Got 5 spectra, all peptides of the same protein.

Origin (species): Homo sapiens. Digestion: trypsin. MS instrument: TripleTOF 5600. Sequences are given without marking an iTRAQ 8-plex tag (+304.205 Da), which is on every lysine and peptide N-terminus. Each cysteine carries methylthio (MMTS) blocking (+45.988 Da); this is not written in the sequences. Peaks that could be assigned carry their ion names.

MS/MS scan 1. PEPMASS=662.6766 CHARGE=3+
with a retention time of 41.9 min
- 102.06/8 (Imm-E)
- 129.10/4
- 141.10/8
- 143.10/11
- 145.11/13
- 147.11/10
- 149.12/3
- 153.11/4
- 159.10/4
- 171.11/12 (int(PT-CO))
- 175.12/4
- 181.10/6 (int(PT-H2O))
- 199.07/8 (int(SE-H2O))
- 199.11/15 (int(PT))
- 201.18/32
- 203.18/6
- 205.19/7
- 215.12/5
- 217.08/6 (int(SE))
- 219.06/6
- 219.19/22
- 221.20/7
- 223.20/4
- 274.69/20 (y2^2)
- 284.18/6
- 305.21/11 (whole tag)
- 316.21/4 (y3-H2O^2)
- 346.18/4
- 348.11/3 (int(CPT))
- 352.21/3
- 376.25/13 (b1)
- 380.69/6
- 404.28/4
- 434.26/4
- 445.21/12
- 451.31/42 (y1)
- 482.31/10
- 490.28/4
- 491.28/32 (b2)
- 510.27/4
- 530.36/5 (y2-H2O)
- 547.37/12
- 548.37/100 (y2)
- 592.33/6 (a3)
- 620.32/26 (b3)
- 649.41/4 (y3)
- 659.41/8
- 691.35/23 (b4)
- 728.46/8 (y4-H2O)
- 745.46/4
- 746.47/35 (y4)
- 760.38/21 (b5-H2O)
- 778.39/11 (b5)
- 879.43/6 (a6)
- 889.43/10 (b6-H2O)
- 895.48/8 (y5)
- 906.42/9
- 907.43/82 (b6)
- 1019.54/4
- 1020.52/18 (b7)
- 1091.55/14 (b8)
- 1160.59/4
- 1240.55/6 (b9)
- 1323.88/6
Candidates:
1. ADEASELACPTPK - 99%

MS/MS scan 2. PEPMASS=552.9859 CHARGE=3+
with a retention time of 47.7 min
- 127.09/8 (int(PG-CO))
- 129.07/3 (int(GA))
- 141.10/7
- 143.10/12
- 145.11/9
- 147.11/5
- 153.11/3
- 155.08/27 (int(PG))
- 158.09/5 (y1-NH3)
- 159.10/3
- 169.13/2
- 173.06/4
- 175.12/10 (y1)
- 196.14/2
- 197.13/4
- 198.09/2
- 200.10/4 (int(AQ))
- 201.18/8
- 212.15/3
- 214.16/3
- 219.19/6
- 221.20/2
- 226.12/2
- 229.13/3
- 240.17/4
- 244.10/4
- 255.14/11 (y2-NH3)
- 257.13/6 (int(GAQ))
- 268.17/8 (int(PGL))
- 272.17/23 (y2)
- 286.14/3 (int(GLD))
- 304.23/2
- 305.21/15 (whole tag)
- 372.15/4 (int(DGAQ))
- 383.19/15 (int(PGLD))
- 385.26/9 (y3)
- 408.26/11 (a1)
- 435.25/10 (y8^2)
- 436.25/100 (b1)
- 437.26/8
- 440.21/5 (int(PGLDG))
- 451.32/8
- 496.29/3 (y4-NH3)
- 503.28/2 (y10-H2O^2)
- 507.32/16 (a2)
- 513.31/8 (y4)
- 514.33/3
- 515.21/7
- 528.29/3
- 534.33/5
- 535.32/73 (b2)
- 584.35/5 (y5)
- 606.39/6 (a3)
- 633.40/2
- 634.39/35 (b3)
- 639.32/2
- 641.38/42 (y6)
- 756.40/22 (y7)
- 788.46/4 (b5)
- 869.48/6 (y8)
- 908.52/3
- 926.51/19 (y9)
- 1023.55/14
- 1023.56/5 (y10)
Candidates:
1. MVVPGLDGAQIPR - 99%

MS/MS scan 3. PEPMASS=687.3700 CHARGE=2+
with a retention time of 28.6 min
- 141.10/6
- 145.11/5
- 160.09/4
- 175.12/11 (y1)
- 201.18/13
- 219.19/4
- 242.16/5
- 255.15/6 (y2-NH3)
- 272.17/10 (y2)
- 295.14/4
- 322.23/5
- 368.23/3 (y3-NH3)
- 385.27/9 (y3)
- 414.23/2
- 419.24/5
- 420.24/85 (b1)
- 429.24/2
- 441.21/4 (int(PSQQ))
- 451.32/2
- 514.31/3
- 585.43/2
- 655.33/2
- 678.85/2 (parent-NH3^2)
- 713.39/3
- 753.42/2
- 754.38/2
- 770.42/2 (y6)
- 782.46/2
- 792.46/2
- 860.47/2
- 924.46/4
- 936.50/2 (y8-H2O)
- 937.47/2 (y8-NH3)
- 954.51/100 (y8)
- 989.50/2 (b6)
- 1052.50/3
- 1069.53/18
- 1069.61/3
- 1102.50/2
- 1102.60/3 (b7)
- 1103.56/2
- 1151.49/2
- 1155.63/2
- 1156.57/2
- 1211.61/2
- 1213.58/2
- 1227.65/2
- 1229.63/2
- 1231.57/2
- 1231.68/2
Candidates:
1. DPSQQELPR - 95%

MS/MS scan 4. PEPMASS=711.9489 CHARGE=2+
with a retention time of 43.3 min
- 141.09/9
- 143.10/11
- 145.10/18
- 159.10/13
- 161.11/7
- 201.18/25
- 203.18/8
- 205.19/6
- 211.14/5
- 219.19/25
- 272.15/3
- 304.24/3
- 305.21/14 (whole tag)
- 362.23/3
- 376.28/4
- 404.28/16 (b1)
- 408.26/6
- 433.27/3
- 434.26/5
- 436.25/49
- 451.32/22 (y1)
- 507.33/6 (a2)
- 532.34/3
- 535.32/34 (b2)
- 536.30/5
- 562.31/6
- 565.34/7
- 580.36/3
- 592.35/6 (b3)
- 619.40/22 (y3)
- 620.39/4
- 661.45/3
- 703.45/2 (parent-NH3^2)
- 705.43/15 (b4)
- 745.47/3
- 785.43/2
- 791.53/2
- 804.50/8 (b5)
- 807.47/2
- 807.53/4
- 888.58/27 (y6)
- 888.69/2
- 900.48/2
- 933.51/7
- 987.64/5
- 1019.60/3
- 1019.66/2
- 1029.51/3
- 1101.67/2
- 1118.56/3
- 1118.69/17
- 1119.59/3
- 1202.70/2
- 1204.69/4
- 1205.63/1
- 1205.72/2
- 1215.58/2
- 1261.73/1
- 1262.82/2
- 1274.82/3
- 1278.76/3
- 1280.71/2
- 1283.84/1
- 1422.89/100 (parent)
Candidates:
1. VMGLVPAK - 95%

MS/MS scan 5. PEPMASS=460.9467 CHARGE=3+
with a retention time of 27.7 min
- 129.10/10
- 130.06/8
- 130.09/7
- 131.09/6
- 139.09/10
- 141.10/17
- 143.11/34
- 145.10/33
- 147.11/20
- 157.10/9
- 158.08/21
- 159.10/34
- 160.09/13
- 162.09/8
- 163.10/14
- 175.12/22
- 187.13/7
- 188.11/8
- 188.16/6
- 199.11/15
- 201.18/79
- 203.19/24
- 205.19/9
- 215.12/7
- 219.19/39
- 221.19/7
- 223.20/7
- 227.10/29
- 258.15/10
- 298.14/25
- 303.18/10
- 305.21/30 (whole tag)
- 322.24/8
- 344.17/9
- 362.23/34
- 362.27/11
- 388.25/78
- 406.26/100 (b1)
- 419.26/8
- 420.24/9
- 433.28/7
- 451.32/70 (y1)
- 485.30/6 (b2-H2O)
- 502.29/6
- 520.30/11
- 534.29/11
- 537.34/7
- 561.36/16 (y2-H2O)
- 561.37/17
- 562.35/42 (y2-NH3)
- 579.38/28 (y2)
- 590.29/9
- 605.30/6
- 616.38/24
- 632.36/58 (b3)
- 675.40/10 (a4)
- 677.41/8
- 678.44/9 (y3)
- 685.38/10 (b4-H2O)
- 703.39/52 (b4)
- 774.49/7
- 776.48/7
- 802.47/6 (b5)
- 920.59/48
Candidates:
1. TPEAVQK - 99%

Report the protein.
Fatty acid synthase (FASN, P49327).